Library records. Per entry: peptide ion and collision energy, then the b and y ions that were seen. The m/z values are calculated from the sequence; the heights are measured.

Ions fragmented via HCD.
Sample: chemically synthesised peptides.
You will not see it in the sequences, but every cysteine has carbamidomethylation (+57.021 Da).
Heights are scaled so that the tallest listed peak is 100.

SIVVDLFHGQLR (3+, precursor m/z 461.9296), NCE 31
175.119 : 34 [y1],
201.123 : 100 [b2],
288.203 : 7 [y2],
300.192 : 11 [b3],
305.675 : 25 [y5++],
379.209 : 37 [y6++],
399.260 : 11 [b4],
416.262 : 5 [y3],
435.751 : 31 [y7++],
456.253 : 1 [b8++],
473.283 : 50 [y4],
484.764 : 11 [b9++],
493.264 : 49 [y8++],
514.287 : 3 [b5],
542.799 : 65 [y9++],
592.333 : 91 [y10++],
610.342 : 93 [y5],
757.410 : 58 [y6],
870.494 : 15 [y7],
985.521 : 51 [y8],
1084.590 : 1 [y9]

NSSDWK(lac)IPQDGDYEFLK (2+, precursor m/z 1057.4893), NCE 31
147.113 : 3 [y1],
202.082 : 6 [b2],
260.197 : 2 [y2],
289.114 : 1 [b3],
404.141 : 11 [b4],
407.265 : 4 [y3],
536.308 : 3 [y4],
590.221 : 11 [b5],
606.283 : 1 [y10++],
662.825 : 1 [y11++],
699.371 : 8 [y5],
789.839 : 1 [b13++],
790.337 : 16 [b6],
814.398 : 2 [y6],
871.420 : 7 [y7],
903.421 : 10 [b7],
986.447 : 3 [y8],
1000.468 : 1 [y16++],
1000.473 : 1 [b8],
1114.505 : 1 [y9],
1128.532 : 1 [b9],
1211.558 : 100 [y10],
1300.580 : 1 [b11],
1324.642 : 12 [y11],
1415.607 : 1 [b12],
1524.758 : 2 [y12],
1710.837 : 1 [y13],
1912.896 : 1 [y15]

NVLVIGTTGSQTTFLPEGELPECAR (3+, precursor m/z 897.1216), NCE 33
175.119 : 6 [y1],
214.119 : 23 [b2],
246.156 : 1 [y2],
316.645 : 1 [y5++],
327.203 : 36 [b3],
406.187 : 4 [y3],
426.271 : 20 [b4],
539.355 : 6 [b5],
579.266 : 12 [y10++],
632.282 : 35 [y5],
635.808 : 2 [y11++],
745.366 : 14 [y6],
874.409 : 4 [y7],
874.420 : 4 [y15++],
931.430 : 23 [y8],
1060.473 : 8 [y9],
1070.584 : 1 [b11],
1157.526 : 100 [y10],
1270.610 : 11 [y11],
1417.678 : 4 [y12],
1518.726 : 3 [y13],
1619.773 : 2 [y14]

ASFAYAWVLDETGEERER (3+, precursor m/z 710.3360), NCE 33
159.076 : 8 [b2],
175.119 : 55 [y1],
304.162 : 5 [y2],
306.145 : 27 [b3],
377.182 : 13 [b4],
438.712 : 6 [y7++],
460.263 : 4 [y3],
503.233 : 41 [y8++],
560.747 : 10 [y9++],
589.305 : 9 [y4],
617.289 : 31 [y10++],
666.823 : 28 [y11++],
759.863 : 63 [y12++],
795.381 : 79 [y13++],
876.417 : 6 [y7],
876.913 : 100 [y14++],
912.432 : 52 [y15++],
913.423 : 29 [b16++],
985.966 : 17 [y16++],
1005.460 : 11 [y8],
1029.482 : 5 [y17++],
1233.571 : 8 [y10],
1332.639 : 5 [y11]

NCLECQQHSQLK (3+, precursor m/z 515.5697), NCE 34
147.113 : 100 [y1],
260.197 : 25 [y2],
275.081 : 31 [b2],
475.287 : 45 [y4],
514.751 : 66 [y8++],
579.272 : 77 [y9++],
612.346 : 46 [y5],
635.814 : 26 [y10++],
740.405 : 19 [y6],
868.464 : 17 [y7]

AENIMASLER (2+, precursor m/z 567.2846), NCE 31
175.119 : 19 [y1],
201.087 : 42 [b2],
304.162 : 4 [y2],
315.130 : 51 [b3],
353.681 : 1 [y6++],
417.246 : 4 [y3],
428.214 : 6 [b4],
504.278 : 20 [y4],
559.254 : 2 [b5],
575.315 : 53 [y5],
706.355 : 100 [y6],
819.439 : 17 [y7],
933.482 : 62 [y8],
959.450 : 1 [b9],
1062.525 : 1 [y9]

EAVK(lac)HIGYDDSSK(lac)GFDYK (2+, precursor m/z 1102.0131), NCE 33
147.113 : 26 [y1],
201.087 : 27 [b2],
300.155 : 10 [b3],
310.176 : 95 [y2],
425.203 : 28 [y3],
500.271 : 25 [b4],
572.271 : 16 [y4],
629.293 : 65 [y5],
637.330 : 91 [b5],
750.414 : 41 [b6],
807.436 : 12 [b7],
829.409 : 19 [y6],
852.381 : 24 [y14++],
916.441 : 18 [y7],
952.439 : 9 [y15++],
970.499 : 8 [b8],
1001.973 : 5 [y16++],
1003.473 : 36 [y8],
1037.492 : 3 [y17++],
1085.526 : 9 [b9],
1118.500 : 20 [y9],
1200.553 : 10 [b10],
1233.527 : 21 [y10],
1287.585 : 5 [b11],
1374.617 : 10 [b12],
1396.590 : 12 [y11],
1453.612 : 100 [y12],
1566.696 : 42 [y13],
1574.733 : 4 [b13],
1631.755 : 7 [b14],
1703.755 : 27 [y14],
1778.823 : 3 [b15],
1893.850 : 10 [b16]